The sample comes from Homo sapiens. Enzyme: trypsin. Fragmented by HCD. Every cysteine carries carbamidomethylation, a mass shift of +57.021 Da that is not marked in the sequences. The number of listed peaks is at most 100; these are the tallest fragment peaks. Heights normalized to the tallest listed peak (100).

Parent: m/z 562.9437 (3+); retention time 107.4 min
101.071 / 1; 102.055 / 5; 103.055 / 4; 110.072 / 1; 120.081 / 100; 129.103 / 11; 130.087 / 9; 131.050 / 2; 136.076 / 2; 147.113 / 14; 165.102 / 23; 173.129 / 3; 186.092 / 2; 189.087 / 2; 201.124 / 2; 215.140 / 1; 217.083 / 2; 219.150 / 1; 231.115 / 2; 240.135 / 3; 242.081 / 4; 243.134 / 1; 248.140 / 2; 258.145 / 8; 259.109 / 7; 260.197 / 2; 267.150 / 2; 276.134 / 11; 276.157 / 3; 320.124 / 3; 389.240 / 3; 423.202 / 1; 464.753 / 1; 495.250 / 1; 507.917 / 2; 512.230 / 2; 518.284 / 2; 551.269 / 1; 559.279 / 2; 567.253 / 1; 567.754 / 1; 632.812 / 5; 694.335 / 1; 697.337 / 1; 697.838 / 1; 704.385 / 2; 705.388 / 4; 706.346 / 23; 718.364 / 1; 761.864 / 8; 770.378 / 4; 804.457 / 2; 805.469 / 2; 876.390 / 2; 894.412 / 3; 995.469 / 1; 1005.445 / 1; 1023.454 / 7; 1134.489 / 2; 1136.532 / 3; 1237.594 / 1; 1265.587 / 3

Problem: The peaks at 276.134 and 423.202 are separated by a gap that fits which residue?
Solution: Here the gap is 147.068, a match for phenylalanine (F) with its residue mass of 147.068.

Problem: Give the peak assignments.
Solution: 147.113 y1 | 276.157 y2 | 389.240 y3 | 518.284 y4 | 718.364 y6 | 495.250 y8++ | 559.279 y9++ | 632.812 y10++ | 770.378 y12++ | 276.134 b2 | 423.202 b3 | 129.103 y1-H2O | 130.087 y1-NH3 | 258.145 y2-H2O | 697.838 y11-NH3++ | 259.109 b2-NH3 | 697.337 b11-H2O++ | 248.140 a2 | 215.140 internal EL-CO | 243.134 internal EL | 101.071 Q immonium | 102.055 E immonium | 120.081 F immonium

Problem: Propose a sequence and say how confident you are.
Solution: FQFFQRDAEELEK
Certainty: 0.99
Close rivals: none in contention

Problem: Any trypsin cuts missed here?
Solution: 1 in total, after R6.

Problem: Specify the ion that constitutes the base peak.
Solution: The signal at m/z 120.081 is annotated F immonium: the immonium ion of phenylalanine.

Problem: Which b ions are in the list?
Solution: b2 and b3.